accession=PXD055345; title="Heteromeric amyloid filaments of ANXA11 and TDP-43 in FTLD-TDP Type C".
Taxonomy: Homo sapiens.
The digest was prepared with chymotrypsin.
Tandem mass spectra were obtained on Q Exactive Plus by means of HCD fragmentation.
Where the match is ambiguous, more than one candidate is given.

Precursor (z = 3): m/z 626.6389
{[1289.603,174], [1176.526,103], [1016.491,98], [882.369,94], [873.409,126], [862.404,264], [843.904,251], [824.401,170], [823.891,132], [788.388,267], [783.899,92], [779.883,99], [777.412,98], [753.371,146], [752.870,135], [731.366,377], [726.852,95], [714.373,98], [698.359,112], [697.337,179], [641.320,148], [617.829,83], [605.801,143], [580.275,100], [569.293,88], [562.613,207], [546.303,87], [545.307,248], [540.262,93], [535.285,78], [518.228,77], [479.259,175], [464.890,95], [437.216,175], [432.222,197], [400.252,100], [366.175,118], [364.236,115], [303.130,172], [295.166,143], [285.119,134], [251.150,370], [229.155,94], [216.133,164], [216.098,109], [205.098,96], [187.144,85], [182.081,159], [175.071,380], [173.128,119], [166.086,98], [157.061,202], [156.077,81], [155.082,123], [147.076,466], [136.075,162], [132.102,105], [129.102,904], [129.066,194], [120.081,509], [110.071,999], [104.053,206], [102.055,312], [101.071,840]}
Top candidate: SSQASKLGEQMADLHLY
Conf.: confident
Alternative assignments: nothing close
Modifications: none | Molecular formula: C80H128N22O28S | Precursor error: -2.2 ppm | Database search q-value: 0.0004 | Species: Homo sapiens | Measured neutral mass: 1876.895 Da | Order taken from the database: S5-K6, G8-Q10, A12-D13
Marked peaks:
182.081  y(1)
295.166  y(2)
432.222  y(3)
545.307  y(4)
731.366  y(6)
862.404  y(7)
1176.526  y(10)
1289.603  y(11)
752.870  y(13)²⁺
788.388  y(14)²⁺
175.071  b(2)
303.130  b(3)
1016.491  b(10)
779.883  y(14)-NH3²⁺
843.904  y(15)-NH3²⁺
157.061  b(2)-H2O
285.119  b(3)-H2O
147.076  a(2)
216.098  int SQ
216.133  int SK
251.150  int LH
366.175  int DLH
400.252  int ASKL
479.259  int DLHL
101.071  Q immonium
102.055  E immonium
104.053  M immonium
110.071  H immonium
136.075  Y immonium
753.371  y(13)²⁺ iso1